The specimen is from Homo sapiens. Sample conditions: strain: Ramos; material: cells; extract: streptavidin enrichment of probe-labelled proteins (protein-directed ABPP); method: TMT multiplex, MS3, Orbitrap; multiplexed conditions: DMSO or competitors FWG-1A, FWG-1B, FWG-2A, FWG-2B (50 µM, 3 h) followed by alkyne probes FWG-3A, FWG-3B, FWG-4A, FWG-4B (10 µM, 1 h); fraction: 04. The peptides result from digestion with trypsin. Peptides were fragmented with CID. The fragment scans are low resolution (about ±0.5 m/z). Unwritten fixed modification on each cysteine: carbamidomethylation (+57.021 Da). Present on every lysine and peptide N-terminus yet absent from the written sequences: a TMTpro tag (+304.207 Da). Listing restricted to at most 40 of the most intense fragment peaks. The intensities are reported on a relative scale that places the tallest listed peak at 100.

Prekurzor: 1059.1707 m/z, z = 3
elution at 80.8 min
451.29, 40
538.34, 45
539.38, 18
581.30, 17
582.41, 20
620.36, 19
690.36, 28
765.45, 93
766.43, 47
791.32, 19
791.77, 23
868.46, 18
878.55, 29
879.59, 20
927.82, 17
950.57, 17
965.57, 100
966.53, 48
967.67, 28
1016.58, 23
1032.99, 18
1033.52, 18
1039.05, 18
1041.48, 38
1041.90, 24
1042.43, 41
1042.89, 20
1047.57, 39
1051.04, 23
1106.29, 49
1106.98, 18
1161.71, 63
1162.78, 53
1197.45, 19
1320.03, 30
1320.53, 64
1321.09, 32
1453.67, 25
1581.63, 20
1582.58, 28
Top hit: SDISDQEEDEESEGCPVSINLSK (high)
Modified residues: only the fixed ones | Chemical formula: C118[13C]14H213N29[15N]4O54S | Calculated mass: 3174.5007 Da | Backbone bonds with an ion: 10 of 22 | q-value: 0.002 | Protein match: Pericentriolar material 1 protein (PCM1, Q15154) | Stretches of unproven order: S1-I3, S4-Q6, E7-E11, S12-G14, P16-V17, N20-L21
Peak assignments:
| m/z | ion |
|---|---|
| 451.29 | y1 |
| 538.34 | y2 |
| 765.45 | y4 |
| 878.55 | y5 |
| 965.57 | y6 |
| 1161.71 | y8 |
| 581.30 | y8²⁺ |
| 620.36 | b3 |
| 950.57 | b6 |
| 1581.63 | b11 |
| 791.77 | b11²⁺ |
| 927.82 | b14²⁺ |
| 1106.29 | b17²⁺ |
| 1320.03 | b21²⁺ |
| 690.36 | y10²⁺ or b4-NH3 |
| 1047.57 | b16-H2O²⁺ or y7-NH3 |
| 1197.45 | b19-H2O²⁺ or b19-NH3²⁺ |
| 539.38 | y2 M+1 |
| 766.43 | y4 M+1 |
| 879.59 | y5 M+1 |
| 966.53 | y6 M+1 |
| 1162.78 | y8 M+1 |